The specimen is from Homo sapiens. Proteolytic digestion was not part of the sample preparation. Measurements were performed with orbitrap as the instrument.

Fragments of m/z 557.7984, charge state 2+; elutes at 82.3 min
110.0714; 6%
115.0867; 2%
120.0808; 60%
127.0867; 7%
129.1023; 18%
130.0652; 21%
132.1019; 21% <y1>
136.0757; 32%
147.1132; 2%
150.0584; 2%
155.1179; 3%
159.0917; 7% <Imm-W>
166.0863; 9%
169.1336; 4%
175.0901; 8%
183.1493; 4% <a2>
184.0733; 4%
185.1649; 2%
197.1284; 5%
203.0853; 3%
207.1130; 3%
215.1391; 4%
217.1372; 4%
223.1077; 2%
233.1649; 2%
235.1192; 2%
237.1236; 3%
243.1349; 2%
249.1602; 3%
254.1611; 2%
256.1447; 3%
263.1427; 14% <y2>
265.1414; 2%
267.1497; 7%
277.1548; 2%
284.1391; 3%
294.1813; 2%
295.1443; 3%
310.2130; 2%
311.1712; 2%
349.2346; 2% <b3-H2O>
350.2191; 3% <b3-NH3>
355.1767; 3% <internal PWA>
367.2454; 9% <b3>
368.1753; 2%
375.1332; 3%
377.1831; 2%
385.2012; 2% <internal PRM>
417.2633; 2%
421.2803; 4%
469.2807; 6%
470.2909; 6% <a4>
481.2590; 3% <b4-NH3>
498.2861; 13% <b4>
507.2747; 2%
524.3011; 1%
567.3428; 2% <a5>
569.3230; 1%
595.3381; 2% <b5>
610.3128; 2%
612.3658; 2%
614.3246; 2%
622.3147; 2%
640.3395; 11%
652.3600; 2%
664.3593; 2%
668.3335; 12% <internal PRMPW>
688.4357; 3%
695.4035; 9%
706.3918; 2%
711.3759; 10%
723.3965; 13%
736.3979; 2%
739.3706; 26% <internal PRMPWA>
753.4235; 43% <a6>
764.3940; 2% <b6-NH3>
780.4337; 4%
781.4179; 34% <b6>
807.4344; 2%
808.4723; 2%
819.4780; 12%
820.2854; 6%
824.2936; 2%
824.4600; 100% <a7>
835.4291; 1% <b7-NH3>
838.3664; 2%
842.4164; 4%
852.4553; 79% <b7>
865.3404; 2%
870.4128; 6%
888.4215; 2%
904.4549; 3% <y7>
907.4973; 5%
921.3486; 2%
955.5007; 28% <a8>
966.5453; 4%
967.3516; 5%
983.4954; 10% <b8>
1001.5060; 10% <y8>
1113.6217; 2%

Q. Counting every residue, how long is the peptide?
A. The peptide is 9 residues long.

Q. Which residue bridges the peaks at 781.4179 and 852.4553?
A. The gap is 71.0374, which matches alanine (A), residue mass 71.0371.

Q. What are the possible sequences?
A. {"LPRMPWAMI": "firm, 99%"}

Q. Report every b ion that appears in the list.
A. b3, b4, b5, b6, b7 and b8.